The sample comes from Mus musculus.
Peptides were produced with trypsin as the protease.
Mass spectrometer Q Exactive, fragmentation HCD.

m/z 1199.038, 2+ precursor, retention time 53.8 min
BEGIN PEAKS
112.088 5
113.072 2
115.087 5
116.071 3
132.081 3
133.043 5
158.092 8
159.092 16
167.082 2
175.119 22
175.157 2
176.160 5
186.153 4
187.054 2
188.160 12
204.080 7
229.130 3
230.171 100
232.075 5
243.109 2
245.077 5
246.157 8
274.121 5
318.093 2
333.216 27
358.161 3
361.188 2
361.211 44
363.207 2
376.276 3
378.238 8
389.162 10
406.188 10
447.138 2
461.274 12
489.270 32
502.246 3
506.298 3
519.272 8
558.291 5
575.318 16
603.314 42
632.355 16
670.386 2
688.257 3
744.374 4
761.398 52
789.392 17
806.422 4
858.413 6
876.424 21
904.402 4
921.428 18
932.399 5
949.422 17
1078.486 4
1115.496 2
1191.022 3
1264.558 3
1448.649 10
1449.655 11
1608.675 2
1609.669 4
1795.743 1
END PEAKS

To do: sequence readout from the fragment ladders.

The precursor, m/z 1199.038 with charge state 2+, has neutral mass 2396.061 Da.

y series, C-terminal end first, starting from the mass of water plus a proton (19.018):
y1 175.119: +156.101 = R
y2 246.157: +71.038 = A
y3 406.188: +160.031 = C(+57.02)
y4 519.272: +113.084 = L/I
y5 632.355: +113.083 = L/I
y6 761.398: +129.043 = E
y7 876.424: +115.026 = D
y9 1078.486: +202.062 = a gap that may be A + M, or D + S (this step gives no order)
y10 1264.558: +186.072 = W
y12 1448.649: +184.091 = a gap that may be P + S (this step gives no order)
y13 1608.675: +160.026 = C(+57.02)
Beyond the last y ion, up to the whole peptide (MH+): 788.39 = an unread stretch

b series, reading in from the N-terminus, initial value a proton (1.007):
b1 361.211: +360.204 = M with the terminal +229.16
b2 489.270: +128.059 = Q
b3 603.314: +114.044 = N
b4 789.392: +186.078 = W
b5 949.422: +160.030 = C(+57.02)

From these steps alone: (tmt)-MQNWC(cam){184.091}W{202.062}DELLC(cam)AR. L stands for leucine or isoleucine, which have the same mass.

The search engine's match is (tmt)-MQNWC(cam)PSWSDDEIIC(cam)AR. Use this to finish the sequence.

- PS: calculated 184.085, observed 184.091
- SD: calculated 202.059, observed 202.062
Total: 2396.055 Da calculated, 2396.061 Da from the precursor.

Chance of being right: 0.99
Ions assigned:
m/z 112.09: imm R-NH3
m/z 133.04: imm C(cam)
m/z 158.09: y1-NH3
m/z 159.09: imm W
m/z 175.12: y1
m/z 204.08: int C(cam)A-CO
m/z 229.13: y2-NH3
m/z 230.17: tag ion
m/z 232.08: int C(cam)A
m/z 243.11: int QN
m/z 245.08: int DE
m/z 246.16: y2
m/z 274.12: int SW
m/z 318.09: int SDD
m/z 333.22: a1
m/z 358.16: int DEI
m/z 361.21: b1
m/z 389.16: y3-NH3
m/z 406.19: y3
m/z 447.14: int SDDE
m/z 461.27: a2
m/z 489.27: b2
m/z 502.25: y4-NH3
m/z 519.27: y4
m/z 575.32: a3
m/z 603.31: b3
m/z 632.36: y5
m/z 688.26: int PSWSDD
m/z 744.37: y6-NH3
m/z 761.40: y6
m/z 789.39: b4
m/z 858.41: y7-H2O
m/z 876.42: y7
m/z 921.43: a5
m/z 932.40: b5-NH3
m/z 949.42: b5
m/z 1078.49: y9
m/z 1115.50: b7-H2O
m/z 1264.56: y10
m/z 1448.65: y12
m/z 1449.66: y12 M+1
m/z 1608.68: y13